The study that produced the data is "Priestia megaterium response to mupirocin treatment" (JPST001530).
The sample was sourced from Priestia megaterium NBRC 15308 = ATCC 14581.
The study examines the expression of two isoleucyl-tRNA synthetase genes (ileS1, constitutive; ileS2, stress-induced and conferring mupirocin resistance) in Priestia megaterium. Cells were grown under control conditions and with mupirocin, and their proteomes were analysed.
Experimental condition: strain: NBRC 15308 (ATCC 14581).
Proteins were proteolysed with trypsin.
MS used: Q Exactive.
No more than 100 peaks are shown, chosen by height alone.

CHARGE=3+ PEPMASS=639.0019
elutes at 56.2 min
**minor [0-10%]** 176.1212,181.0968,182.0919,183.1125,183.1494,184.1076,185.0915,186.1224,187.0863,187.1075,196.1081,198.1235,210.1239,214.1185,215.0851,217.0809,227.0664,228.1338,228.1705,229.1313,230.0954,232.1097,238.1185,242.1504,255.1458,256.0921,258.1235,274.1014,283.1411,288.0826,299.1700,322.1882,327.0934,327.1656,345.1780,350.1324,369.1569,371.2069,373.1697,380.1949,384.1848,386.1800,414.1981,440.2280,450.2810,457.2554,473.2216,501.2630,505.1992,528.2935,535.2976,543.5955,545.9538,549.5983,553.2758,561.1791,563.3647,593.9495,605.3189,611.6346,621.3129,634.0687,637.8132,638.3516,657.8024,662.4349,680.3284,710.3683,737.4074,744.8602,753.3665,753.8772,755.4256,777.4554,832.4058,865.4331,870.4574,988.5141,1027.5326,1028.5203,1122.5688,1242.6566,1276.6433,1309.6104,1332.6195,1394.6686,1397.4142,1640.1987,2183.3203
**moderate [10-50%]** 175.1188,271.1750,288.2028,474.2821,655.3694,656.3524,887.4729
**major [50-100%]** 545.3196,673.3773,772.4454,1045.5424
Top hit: TAQLHEITEDDVIKFR (90%)
Mods: none; Explained intensity: 10%; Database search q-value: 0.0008; Protein: Ribonuclease J (rnjA, A0A0B6AD46); Protein's organism: Priestia megaterium; Order not shown by the fragments: A2-E6, T8-D10
Annotated peaks:
y1: 175.1188
y1 M+1: 176.1212
b3-H2O: 283.1411
y2: 322.1882
y3: 450.2810
y9-NH3++: 553.2758
y4: 563.3647
y15+++: 605.3189
y5: 662.4349
b6: 680.3284
y6: 777.4554
y9: 1122.5688